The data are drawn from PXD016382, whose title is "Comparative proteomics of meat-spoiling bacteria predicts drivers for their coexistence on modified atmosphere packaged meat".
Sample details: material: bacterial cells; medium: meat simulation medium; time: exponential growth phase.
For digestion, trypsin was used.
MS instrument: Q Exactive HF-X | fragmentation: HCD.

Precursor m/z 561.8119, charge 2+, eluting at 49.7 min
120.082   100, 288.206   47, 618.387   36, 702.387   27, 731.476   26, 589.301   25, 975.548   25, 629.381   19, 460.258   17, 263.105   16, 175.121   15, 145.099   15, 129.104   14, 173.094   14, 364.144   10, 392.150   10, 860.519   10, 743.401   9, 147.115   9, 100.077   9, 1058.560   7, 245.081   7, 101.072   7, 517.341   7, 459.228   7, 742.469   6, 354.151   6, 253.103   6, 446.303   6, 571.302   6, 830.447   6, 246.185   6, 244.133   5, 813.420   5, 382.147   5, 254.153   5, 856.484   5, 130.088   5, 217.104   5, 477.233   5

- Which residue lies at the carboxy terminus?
  Lysine [K].

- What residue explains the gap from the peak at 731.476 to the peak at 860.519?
  For a gap of 129.043, the match is glutamate (E), with residue mass 129.043.

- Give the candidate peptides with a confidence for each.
  FN(deam)EITASLVK [very strong, 99%]

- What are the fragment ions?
  immonium F: 120.082
y6: 618.387
y7: 731.476
y9: 975.548
b2: 263.105
TA-CO internal: 145.099
y1-H2O: 129.104
TA internal: 173.094
b3: 392.150
y8: 860.519
y1: 147.115
N(deam)E internal: 245.081
y5: 517.341
y4: 446.303
y2: 246.185
y1-NH3: 130.088

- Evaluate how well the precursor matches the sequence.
  By calculation the m/z is 561.8057, which means an error of +11.0 ppm.

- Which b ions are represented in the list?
  b2 and b3.

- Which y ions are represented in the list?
  y1, y2, y4, y5, y6, y7, y8 and y9.

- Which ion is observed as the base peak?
  That's immonium F at m/z 120.082, in other words the immonium ion of phenylalanine.